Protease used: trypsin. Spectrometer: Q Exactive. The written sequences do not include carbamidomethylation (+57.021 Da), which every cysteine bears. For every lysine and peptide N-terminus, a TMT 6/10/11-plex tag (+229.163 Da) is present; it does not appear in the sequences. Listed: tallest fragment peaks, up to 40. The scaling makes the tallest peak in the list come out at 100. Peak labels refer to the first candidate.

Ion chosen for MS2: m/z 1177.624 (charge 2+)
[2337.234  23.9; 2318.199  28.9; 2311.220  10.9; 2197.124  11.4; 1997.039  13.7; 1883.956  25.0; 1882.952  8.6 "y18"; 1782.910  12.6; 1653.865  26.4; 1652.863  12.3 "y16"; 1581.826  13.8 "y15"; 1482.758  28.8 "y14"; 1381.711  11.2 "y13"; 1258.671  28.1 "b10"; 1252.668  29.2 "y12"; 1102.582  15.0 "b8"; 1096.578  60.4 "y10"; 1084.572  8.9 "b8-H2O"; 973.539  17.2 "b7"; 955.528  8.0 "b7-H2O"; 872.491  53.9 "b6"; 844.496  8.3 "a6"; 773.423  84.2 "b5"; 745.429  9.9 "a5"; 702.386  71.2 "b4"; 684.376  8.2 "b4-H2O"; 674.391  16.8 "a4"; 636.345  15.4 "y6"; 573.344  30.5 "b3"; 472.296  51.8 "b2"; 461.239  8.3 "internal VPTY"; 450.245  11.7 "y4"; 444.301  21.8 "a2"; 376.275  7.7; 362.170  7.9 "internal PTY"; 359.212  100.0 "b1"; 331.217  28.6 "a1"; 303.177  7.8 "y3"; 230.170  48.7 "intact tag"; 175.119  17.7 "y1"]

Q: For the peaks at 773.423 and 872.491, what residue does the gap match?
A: The gap comes to 99.068. The residue that fits is valine (V), residue mass 99.068.

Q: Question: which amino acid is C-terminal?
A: R (arginine).

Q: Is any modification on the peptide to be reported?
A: No modifications to list.

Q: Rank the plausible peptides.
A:
- EITEAVTEGVPTYVSVFAGR, 0.99